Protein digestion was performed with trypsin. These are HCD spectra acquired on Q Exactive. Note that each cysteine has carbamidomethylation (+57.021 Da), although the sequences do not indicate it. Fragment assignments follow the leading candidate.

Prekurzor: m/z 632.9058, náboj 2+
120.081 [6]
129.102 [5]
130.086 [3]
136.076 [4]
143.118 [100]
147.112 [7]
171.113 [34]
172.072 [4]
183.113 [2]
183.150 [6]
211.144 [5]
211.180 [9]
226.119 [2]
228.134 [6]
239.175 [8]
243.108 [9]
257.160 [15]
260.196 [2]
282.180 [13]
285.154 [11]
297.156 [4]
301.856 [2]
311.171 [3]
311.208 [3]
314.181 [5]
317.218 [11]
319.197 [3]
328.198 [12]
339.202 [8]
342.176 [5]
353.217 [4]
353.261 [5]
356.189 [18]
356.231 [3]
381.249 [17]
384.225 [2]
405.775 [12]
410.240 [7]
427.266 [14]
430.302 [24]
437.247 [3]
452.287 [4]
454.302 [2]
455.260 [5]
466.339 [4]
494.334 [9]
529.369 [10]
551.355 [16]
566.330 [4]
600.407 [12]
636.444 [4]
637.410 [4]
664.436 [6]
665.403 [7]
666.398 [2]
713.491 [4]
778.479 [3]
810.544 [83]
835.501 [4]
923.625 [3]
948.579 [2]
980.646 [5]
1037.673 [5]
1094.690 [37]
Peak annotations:
147.112	y1
260.196	y2
317.218	y3
430.302	y4
529.369	y5
600.407	y6
713.491	y7
810.544	y8
405.775	y8^2
923.625	y9
980.646	y10
1037.673	y11
1094.690	y12
171.113	b2
228.134	b3
285.154	b4
342.176	b5
455.260	b6
665.403	b8
835.501	b10
948.579	b11
129.102	y1-H2O
130.086	y1-NH3
437.247	b6-H2O
143.118	a2
257.160	a4
314.181	a5
427.266	a6
172.072	int GGG
183.150	int LP-CO
211.144	int LP
282.180	int PLA
381.249	int GLPL
494.334	int PLAVL
551.355	int PLAVLG
Sequence: AVGGGLPLAVLGIK 99%
Molecular formula: C59H105N15O15
Monoisotopic mass: 1263.7915 Da
Cleavages seen: 12 of 13